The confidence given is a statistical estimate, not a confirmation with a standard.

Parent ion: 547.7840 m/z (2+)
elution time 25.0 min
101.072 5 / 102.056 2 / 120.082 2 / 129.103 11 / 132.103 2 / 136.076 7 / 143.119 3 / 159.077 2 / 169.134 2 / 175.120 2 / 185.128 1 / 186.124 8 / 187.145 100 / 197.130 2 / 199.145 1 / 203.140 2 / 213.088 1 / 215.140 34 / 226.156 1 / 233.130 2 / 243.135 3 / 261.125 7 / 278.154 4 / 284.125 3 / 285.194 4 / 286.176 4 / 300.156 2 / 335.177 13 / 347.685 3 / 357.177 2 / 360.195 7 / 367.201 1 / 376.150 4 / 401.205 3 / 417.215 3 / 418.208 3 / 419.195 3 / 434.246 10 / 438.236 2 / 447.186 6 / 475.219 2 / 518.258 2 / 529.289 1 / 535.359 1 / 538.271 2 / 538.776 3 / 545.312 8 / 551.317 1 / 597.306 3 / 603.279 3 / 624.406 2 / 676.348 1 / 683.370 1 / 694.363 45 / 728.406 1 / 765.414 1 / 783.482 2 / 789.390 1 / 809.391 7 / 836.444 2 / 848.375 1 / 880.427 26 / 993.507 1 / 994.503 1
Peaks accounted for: 136.076 is imm Y, 185.128 is internal LA, 186.124 is internal GK, 187.145 is a(2), 197.130 is b(2)-H2O, 213.088 is internal DP, 215.140 is b(2), 261.125 is y(2)-NH3, 278.154 is y(2), 284.125 is internal ADP, 285.194 is internal VGK, 286.176 is b(3), 300.156 is internal LAD, 335.177 is y(3), 347.685 is y(6)(2+), 360.195 is internal PYV, 376.150 is internal DPY, 401.205 is b(4), 417.215 is y(4)-NH3, 434.246 is y(4), 475.219 is internal DPYV, 538.776 is p-H2O(2+), 545.312 is internal PYVGK, 597.306 is y(5), 694.363 is y(6), 809.391 is y(7), 880.427 is y(8), 993.507 is y(9), 994.503 is y(9) M+1
Putative peptide: TLADPYVGKM
Confidence in the match: confident
Molecular formula: C49H79N11O15S
Calculated monoisotopic mass: 1093.5478 Da
Precursor mass error: +5.2 ppm
Share of listed intensity explained: 79%
Backbone bonds with an ion: 8 of 9
Precursor neutral mass: 1093.553 Da

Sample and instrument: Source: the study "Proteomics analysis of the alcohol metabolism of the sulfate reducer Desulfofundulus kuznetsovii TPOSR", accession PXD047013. The sample material stems from Desulfofundulus sp. TPOSR. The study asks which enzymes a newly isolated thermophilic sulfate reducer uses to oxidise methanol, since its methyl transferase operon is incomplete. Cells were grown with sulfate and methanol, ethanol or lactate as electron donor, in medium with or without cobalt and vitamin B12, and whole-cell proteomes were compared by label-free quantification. enzyme=trypsin. Tandem mass spectra were obtained on Orbitrap Exploris 480 by means of HCD fragmentation.